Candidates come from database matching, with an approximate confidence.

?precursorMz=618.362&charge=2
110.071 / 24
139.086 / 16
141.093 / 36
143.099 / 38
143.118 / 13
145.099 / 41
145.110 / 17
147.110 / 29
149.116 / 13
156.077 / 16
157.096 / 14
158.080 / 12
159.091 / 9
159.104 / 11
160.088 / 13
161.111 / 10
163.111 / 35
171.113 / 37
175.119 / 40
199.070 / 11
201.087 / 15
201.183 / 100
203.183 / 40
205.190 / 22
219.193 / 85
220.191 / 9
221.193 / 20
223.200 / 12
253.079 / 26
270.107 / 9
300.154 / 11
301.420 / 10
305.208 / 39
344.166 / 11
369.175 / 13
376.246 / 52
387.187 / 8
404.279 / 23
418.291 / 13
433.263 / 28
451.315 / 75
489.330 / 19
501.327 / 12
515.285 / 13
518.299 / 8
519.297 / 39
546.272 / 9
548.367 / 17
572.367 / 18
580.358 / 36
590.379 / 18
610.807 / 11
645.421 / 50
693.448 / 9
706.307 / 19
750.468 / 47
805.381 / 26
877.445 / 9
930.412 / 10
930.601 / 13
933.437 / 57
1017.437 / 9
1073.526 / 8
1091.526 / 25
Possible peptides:
  VAESVGIEK(itraq8)	99%
Mods: an iTRAQ 8-plex tag on K9
Elemental formula: C47[13C]7H94N13[15N]O18
Calculated mass: 1234.7076 Da
Explained intensity: 16%
Bond coverage: 7 of 8
From protein: Putative phosphatidylinositol-binding clathrin assembly protein LAP isoform X13 (C7M84_021273, A0A3R7LRJ0)
Position in protein: 254-262
Precursor neutral mass: 1234.709 Da
Residues whose order the peaks leave open: V1-A2
Ions assigned: [(143.118, "a2"), (171.113, "b2"), (300.154, "b3"), (369.175, "b4-18"), (387.187, "b4"), (451.315, "y1"), (580.358, "y2"), (693.448, "y3"), (750.468, "y4")]

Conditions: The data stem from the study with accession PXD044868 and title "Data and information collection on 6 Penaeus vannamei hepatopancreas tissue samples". Origin (species): Penaeus vannamei. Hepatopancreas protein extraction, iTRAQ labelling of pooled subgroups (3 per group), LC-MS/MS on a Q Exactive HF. Sample conditions: material: hepatopancreas; treatment: white spot syndrome virus infection; time: 12 h post infection. Cleavage enzyme: trypsin. Data were collected on Q Exactive HF.